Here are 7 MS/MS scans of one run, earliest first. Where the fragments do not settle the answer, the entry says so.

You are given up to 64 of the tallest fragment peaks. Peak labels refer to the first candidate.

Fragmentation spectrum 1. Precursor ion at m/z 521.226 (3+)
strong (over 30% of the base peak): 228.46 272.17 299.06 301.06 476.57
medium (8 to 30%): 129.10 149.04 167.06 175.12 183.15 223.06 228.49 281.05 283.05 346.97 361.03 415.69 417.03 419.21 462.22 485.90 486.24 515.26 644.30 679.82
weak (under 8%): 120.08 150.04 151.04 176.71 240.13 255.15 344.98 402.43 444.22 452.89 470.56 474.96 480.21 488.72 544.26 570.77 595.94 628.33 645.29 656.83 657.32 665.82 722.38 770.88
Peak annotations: -
Matches: none found
Precursor neutral mass: 1560.656 Da

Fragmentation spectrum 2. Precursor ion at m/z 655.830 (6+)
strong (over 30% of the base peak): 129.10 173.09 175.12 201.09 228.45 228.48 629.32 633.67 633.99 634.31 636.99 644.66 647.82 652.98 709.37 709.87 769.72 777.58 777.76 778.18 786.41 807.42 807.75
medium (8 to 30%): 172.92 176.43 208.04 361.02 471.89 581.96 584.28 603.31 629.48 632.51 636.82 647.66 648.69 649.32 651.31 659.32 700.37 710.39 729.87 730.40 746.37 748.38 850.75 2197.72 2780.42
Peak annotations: -
Matches: not identified
Precursor neutral mass: 3928.936 Da

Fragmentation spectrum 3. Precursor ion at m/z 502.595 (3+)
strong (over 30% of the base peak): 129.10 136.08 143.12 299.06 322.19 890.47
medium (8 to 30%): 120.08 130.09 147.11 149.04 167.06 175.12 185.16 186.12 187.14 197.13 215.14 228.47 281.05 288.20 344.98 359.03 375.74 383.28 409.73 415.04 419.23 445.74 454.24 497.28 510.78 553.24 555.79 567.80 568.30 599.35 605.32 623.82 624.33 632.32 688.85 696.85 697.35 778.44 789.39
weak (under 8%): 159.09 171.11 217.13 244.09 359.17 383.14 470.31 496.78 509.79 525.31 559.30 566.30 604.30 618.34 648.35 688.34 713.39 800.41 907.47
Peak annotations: -
Matches: unidentified
Precursor neutral mass: 1504.763 Da

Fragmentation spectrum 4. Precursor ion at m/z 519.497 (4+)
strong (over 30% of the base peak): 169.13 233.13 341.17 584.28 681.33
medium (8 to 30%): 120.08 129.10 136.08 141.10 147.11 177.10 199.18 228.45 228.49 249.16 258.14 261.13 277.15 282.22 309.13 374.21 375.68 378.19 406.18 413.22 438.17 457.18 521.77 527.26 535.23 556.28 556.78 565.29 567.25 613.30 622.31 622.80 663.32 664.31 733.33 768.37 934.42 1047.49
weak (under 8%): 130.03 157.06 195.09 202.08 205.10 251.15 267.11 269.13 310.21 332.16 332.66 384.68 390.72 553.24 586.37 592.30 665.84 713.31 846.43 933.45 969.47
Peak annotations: -
Matches: no confident match
Precursor neutral mass: 2073.959 Da

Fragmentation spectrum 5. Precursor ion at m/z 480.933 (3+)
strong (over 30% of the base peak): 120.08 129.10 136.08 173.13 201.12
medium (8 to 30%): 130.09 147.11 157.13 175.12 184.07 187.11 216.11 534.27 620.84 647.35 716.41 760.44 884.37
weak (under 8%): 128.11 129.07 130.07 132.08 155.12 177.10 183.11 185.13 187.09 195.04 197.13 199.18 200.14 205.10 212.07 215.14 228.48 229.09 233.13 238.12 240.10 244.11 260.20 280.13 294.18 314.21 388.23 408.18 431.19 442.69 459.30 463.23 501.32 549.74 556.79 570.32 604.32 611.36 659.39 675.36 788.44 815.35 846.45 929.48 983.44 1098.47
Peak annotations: 120.08 (F immonium) | 129.10 (y1-18) | 130.09 (y1-17) | 147.11 (y1) | 173.13 (a2) | 183.11 (b2-18) | 201.12 (b2) | 294.18 (y2) | 556.79 (y9^2) | 620.84 (y10^2)
Matches:
1. SLKDRGFELTFK, probability 0.70
Precursor neutral mass: 1439.777 Da
Likely also present: TVLIACNVK (2+, m/z 480.78): 314.21 (b3) | 463.23 (y4) | 534.27 (y5) | 647.35 (y6) | 760.44 (y7)

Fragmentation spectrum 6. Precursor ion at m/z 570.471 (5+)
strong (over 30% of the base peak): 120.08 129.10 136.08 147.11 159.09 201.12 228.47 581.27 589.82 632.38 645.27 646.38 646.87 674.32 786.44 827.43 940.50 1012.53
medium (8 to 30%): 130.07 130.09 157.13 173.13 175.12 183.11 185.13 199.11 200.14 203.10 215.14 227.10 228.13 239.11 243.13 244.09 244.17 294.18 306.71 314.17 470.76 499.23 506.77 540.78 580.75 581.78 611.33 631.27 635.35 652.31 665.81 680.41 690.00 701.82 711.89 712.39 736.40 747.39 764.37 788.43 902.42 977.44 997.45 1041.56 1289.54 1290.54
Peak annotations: -
Matches: no reliable match
Precursor neutral mass: 2847.319 Da

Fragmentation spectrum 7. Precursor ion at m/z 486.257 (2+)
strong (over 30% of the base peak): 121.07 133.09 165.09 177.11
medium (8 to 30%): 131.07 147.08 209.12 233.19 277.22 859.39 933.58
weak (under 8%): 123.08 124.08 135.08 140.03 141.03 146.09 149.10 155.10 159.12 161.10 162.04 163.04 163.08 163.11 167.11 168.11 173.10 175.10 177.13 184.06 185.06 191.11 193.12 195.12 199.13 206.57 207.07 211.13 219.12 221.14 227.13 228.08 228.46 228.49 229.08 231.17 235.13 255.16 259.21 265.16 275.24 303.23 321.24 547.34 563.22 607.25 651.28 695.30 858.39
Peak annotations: -
Matches: no confident match
Precursor neutral mass: 970.499 Da

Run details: Organism of origin: Homo sapiens. Sample conditions: strain: HEK-293T; material: nuclear extract; extract: mNeonGreen-Trap immunoprecipitation. The protease used was trypsin. Spectra were recorded on Orbitrap Exploris 480 using HCD fragmentation.